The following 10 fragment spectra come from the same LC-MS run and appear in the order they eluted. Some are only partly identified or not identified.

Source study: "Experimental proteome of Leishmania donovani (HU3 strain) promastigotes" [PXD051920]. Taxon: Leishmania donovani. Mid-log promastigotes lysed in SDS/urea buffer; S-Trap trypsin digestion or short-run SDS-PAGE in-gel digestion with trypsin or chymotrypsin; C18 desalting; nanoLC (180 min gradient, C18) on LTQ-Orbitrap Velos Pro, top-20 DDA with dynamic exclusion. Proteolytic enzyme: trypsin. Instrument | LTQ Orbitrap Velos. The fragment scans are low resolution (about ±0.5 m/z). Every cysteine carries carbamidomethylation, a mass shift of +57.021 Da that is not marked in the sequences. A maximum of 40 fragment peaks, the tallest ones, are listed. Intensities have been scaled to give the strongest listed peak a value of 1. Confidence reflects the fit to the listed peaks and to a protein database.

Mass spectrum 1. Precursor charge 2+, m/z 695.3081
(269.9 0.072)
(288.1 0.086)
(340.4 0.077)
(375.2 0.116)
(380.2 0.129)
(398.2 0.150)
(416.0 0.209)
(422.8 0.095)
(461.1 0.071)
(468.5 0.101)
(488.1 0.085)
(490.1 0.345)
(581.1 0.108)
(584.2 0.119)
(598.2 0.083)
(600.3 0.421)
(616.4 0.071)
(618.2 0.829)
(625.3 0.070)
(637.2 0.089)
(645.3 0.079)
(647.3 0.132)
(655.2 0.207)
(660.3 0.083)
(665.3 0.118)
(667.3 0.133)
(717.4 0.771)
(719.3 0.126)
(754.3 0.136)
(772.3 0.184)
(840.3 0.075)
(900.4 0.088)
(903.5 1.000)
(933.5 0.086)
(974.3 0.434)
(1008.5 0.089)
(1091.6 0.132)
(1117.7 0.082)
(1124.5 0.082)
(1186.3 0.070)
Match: AGN[Deamidated]GDAWVQDGNGK
Est. probability: 90%
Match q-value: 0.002
Peaks accounted for: 375.2 is y4; 398.2 is b5-H2O; 416.0 is b5; 490.1 is y5; 600.3 is y6-H2O; 618.2 is y6; 645.3 is a7; 655.2 is b7-H2O; 717.4 is y7; 754.3 is b8-H2O; 772.3 is b8; 900.4 is b9; 903.5 is y8; 974.3 is y9; 1186.3 is b12

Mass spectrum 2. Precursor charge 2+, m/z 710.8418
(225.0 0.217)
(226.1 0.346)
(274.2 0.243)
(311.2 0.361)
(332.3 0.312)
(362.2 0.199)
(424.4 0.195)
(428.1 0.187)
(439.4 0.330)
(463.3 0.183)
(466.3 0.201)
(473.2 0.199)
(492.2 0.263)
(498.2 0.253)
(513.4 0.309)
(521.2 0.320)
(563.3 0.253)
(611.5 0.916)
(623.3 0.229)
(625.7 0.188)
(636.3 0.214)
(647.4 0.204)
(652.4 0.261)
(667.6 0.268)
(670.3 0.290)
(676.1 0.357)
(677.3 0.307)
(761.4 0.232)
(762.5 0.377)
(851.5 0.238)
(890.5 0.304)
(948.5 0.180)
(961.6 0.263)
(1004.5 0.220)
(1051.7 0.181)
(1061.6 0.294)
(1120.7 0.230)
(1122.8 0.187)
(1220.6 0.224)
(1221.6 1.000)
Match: AQPYAENETE[Methyl]VR
Est. probability: 60%
Lower-ranked matches: AQPYAENE[Methyl]TEVR (25%)
Peaks accounted for (best match): 274.2 is y2; 513.4 is b5-H2O; 611.5 is y10(2+); 647.4 is y5; 761.4 is y6; 890.5 is y7; 961.6 is y8; 1004.5 is b9; 1221.6 is y10

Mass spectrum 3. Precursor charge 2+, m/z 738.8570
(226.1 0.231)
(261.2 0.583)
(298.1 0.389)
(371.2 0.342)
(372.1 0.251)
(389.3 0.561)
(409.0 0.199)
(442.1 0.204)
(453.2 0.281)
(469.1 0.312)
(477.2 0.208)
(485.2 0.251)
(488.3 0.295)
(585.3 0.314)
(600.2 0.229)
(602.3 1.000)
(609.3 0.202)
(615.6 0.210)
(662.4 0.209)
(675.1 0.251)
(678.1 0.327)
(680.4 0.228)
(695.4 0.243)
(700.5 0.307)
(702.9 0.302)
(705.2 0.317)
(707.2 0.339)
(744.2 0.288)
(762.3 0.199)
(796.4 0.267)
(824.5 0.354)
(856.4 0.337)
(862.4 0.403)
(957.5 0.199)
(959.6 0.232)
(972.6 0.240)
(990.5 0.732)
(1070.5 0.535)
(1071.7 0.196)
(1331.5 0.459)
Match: E[Methyl]VDEQM[Oxidation]LNVQNK
Est. probability: 40%
Lower-ranked matches: EVDE[Methyl]QM[Oxidation]LNVQNK (40%); EVD[Methyl]EQM[Oxidation]LNVQNK (5%)
Peaks accounted for (best match): 226.1 is b2-NH3; 261.2 is y2; 371.2 is y3-H2O; 389.3 is y3; 469.1 is b4-H2O; 488.3 is y4; 585.3 is y5-NH3; 602.3 is y5; 762.3 is b6; 862.4 is y7; 972.6 is y8-H2O or b8-NH3; 990.5 is y8; 1070.5 is b9-H2O

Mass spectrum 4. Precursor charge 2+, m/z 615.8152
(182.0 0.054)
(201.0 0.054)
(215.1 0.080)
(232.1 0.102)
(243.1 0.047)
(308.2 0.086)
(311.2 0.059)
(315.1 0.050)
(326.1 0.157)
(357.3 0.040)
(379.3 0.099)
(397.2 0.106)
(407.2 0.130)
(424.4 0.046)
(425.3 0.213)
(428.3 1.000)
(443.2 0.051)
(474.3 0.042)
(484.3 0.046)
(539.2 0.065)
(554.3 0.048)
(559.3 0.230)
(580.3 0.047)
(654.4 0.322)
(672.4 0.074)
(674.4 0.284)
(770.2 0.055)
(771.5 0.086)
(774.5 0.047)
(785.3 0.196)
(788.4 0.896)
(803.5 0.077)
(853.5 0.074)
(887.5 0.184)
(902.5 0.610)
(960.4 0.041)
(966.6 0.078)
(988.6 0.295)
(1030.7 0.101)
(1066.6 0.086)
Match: Q[Deamidated]ITVNDMPVGR
Est. probability: 99%
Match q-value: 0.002
Peaks accounted for: 232.1 is y2; 243.1 is b2; 326.1 is b3-H2O; 425.3 is b4-H2O; 428.3 is y4; 443.2 is b4; 539.2 is b5-H2O; 559.3 is y5; 654.4 is b6-H2O; 672.4 is b6; 674.4 is y6; 771.5 is y7-NH3; 785.3 is b7-H2O; 788.4 is y7; 803.5 is b7; 887.5 is y8; 988.6 is y9

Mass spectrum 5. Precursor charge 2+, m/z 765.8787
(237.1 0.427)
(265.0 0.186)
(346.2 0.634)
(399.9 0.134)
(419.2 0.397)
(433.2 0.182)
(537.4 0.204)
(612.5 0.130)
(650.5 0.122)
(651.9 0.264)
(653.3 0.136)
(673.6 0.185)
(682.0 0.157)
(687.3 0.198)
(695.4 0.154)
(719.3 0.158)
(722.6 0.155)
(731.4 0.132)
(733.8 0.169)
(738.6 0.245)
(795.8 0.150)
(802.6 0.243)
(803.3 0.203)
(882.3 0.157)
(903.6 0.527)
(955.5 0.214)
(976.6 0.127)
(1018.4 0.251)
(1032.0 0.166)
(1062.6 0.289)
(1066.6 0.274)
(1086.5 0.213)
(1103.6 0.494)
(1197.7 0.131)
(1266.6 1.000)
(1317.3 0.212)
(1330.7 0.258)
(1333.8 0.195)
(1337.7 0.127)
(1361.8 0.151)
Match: TYYGE[Methyl]TDEIVAQK
Est. probability: 90%
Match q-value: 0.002
Peaks accounted for: 237.1 is a2; 265.0 is b2; 346.2 is y3; 687.3 is y6; 802.6 is y7; 903.6 is y8; 955.5 is b8-H2O; 1086.5 is b9; 1103.6 is y10; 1266.6 is y11

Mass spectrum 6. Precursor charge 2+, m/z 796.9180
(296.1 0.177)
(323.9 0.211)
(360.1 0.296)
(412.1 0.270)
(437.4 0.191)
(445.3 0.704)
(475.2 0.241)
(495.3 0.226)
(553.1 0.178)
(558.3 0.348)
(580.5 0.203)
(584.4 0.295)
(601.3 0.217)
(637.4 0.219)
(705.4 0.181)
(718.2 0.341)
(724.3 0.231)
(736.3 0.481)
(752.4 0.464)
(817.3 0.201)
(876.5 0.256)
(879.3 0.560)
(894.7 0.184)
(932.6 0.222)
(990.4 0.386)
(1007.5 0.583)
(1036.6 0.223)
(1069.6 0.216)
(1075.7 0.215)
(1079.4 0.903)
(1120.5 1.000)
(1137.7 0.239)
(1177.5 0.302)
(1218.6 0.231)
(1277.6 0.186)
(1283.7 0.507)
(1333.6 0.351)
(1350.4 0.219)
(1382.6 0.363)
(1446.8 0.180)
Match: IPVYLQE[Methyl]ENTSGTK
Est. probability: 90%
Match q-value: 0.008
Peaks accounted for: 445.3 is a4; 475.2 is y5-H2O; 495.3 is y9-H2O(2+); 736.3 is y7; 879.3 is y8; 990.4 is y9-NH3; 1007.5 is y9; 1120.5 is y10; 1283.7 is y11; 1382.6 is y12; 1446.8 is b13

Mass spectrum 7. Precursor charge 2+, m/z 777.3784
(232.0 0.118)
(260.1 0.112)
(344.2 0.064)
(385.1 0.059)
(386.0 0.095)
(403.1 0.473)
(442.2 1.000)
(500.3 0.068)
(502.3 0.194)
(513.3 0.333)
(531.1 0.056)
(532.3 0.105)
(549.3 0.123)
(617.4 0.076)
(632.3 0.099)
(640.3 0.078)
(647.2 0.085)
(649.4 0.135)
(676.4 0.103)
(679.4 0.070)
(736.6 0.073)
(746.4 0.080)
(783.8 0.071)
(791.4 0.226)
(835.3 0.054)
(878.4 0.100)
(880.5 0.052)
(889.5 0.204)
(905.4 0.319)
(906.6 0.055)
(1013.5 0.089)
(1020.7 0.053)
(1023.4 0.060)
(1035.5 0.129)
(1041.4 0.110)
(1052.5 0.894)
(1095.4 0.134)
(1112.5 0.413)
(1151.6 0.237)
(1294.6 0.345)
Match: CVE[Methyl]VFNDYAPLGR
Est. probability: 90%
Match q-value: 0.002
Peaks accounted for: 232.0 is y2 or a2; 260.1 is b2; 385.1 is b3-H2O; 403.1 is b3; 442.2 is y4; 502.3 is b4; 513.3 is y5; 649.4 is b5; 676.4 is y6; 746.4 is b6-NH3; 791.4 is y7; 878.4 is b7; 905.4 is y8; 906.6 is y8 iso1; 1023.4 is b8-H2O; 1035.5 is y9-NH3; 1041.4 is b8; 1052.5 is y9; 1095.4 is b9-NH3; 1112.5 is b9; 1151.6 is y10; 1294.6 is y11

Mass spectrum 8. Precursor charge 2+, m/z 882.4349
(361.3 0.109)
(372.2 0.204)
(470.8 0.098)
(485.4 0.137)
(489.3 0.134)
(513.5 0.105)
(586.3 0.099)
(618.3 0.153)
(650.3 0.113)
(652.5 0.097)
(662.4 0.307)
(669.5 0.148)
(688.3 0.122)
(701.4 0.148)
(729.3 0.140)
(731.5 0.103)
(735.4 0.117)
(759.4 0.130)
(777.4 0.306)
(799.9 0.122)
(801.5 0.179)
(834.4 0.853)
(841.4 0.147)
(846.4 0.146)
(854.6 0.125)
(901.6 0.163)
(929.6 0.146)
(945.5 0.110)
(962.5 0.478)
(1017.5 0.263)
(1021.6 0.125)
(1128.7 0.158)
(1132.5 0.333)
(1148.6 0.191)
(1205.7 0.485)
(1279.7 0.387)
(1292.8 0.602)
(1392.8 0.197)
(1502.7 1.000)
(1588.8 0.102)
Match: none found

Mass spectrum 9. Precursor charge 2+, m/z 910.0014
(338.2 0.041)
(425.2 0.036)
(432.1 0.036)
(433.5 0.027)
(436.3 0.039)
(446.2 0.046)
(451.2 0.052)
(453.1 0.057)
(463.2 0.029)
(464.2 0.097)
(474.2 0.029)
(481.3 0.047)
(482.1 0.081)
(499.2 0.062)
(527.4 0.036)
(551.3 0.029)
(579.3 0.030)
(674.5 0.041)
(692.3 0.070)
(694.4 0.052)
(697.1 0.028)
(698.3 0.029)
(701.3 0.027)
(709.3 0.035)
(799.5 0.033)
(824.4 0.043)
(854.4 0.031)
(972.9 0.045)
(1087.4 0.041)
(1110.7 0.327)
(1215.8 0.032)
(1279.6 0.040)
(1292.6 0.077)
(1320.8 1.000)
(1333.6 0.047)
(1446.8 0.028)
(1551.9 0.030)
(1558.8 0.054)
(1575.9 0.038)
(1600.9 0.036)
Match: NGPSE[Methyl]PLPDVITVIEPK
Est. probability: 40%
Peaks accounted for: 338.2 is b4-H2O; 481.3 is b5-H2O; 482.1 is b5-NH3; 499.2 is b5; 579.3 is b6-NH3; 692.3 is b7-NH3; 709.3 is b7; 799.5 is y7; 824.4 is y15(2+); 1110.7 is y10; 1320.8 is y12; 1333.6 is b13; 1558.8 is b15-NH3; 1575.9 is b15

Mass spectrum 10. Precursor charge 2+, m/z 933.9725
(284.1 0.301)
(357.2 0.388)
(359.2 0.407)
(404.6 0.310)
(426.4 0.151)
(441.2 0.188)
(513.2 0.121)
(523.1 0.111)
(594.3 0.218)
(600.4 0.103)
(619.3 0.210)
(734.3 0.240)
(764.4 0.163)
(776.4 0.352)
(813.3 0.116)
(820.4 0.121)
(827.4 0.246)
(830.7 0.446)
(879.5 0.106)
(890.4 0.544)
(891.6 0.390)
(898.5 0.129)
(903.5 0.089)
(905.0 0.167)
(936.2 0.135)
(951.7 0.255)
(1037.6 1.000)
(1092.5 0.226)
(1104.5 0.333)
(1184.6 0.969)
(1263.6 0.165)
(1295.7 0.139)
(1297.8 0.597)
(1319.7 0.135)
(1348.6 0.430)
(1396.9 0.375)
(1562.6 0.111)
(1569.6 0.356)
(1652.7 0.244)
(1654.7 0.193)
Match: AAAPCVLFFDE[Methyl]LDSVAK
Est. probability: 85%
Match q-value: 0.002
Peaks accounted for: 404.6 is y4; 827.4 is y14(2+); 830.7 is b8; 890.4 is y8; 891.6 is y8 iso1; 898.5 is y16(2+); 1037.6 is y9; 1092.5 is b10; 1184.6 is y10; 1297.8 is y11; 1348.6 is b12; 1396.9 is y12